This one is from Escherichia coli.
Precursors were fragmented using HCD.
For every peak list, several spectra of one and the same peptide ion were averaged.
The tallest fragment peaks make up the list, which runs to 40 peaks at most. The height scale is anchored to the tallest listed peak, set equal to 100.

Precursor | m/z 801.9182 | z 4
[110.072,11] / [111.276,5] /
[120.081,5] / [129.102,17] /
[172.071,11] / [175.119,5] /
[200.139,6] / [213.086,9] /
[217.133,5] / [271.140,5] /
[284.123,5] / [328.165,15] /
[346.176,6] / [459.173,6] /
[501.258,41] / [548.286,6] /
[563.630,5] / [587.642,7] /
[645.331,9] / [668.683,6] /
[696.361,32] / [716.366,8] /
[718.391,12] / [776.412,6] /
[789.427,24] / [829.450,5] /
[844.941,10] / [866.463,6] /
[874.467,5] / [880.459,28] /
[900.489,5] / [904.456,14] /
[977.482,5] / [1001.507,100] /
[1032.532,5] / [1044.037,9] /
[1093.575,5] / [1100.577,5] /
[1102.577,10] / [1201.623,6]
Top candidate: KAATEPYLVEAHIGAHAPFTVPDAGLEMLR
ID confidence: high
Calculated monoisotopic mass: 3203.6438 Da | Intensity explained: 65% | Backbone bonds with an ion: 14 of 29
Marked peaks: 110.07 is imm. H; 120.08 is imm. F; 175.12 is y1; 200.14 is b2; 213.09 is int. PD; 284.12 is int. PDA; 328.17 is int. PFT-H2O; 346.18 is int. PFT; 548.29 is y4; 563.63 is b16 3+; 668.68 is b19 3+; 718.39 is y6; 776.41 is b15 2+; 789.43 is y7; 844.94 is b16 2+; 874.47 is b8; 880.46 is b17 2+; 904.46 is y8; 1001.51 is y9; 1044.04 is b20-H2O 2+; 1093.58 is b21-H2O 2+; 1100.58 is y10; 1102.58 is b10; 1201.62 is y11